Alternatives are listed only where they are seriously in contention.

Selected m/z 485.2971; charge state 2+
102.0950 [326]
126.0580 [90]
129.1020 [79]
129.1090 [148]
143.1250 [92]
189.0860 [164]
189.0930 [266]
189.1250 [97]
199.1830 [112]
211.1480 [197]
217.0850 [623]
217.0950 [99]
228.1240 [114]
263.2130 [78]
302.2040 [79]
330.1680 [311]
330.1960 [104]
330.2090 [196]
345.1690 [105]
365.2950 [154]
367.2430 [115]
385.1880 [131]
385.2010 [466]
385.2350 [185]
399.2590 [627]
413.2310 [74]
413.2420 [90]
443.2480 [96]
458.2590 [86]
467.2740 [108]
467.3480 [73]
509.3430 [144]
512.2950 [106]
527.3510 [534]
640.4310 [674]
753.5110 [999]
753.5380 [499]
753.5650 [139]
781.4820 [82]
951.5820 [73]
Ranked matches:
- SELLKPLGL	fairly high
Modifications: none
Matched intensity: 49%
Protein: Methyl-CpG-binding domain protein 4 (MBD4, O95243)
Position in protein: 500-508
Taxon: Homo sapiens
Neutral mass: 968.580 Da
Identified fragments:
ion	m/z
y7	753.5110
y6	640.4310
y4	399.2590
b2	217.0850
y5	527.3510
b3	330.1680
a2	189.0860
y2	189.1250
b4	443.2480
b7	781.4820
y3	302.2040

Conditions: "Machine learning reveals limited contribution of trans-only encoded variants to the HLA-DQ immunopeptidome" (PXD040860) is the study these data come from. Species of origin: Homo sapiens. The sample: run type: fraction series; strain: IHW09084; material: HLA-homozygous B lymphoblastoid cells; medium: RPMI with 15% fetal bovine serum and sodium pyruvate; extract: HLA-DQ-bound peptides (SPVL3 antibody affinity eluate); fraction: RP-HPLC fraction 23. A protease was not used on the sample before the peptides were measured. Tandem mass spectra were obtained on TripleTOF 5600.